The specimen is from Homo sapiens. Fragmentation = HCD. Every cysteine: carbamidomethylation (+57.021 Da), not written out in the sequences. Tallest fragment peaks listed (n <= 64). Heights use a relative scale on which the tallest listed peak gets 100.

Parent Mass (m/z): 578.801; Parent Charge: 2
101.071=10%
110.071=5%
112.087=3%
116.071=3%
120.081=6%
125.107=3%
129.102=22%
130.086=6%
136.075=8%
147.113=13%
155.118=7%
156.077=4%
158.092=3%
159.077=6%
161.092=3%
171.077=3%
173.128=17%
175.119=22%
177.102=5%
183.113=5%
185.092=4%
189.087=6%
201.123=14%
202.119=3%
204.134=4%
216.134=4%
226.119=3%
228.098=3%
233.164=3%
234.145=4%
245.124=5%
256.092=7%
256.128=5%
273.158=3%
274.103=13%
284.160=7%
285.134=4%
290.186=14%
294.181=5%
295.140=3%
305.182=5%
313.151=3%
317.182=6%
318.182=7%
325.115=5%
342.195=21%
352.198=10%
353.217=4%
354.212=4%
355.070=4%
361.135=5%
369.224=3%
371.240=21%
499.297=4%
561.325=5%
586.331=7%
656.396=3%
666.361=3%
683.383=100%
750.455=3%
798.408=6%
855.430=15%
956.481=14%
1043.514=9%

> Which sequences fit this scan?
LSTGDPSQPVR - very strong

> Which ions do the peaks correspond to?
175.12: y(1), 371.24: y(3), 499.30: y(4), 586.33: y(5), 683.38: y(6), 342.20: y(6)++, 798.41: y(7), 855.43: y(8), 956.48: y(9), 1043.51: y(10), 201.12: b(2), 158.09: y(1)-NH3, 354.21: y(3)-NH3, 666.36: y(6)-NH3, 183.11: b(2)-H2O, 284.16: b(3)-H2O, 173.13: a(2), 159.08: internal-TG, 161.09: internal-ST-CO, 171.08: internal-ST-H2O, 185.09: internal-PS, 189.09: internal-ST, 226.12: internal-QP, 256.09: internal-TGD-H2O, 274.10: internal-TGD, 295.14: internal-PSQ-H2O, 313.15: internal-PSQ, 361.14: internal-STGD, 101.07: Q immonium, 112.09: R-NH3 immonium

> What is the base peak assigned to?
The annotation at m/z 683.383 is y(6), which stands for the last 6 residues (PSQPVR), charge 1+.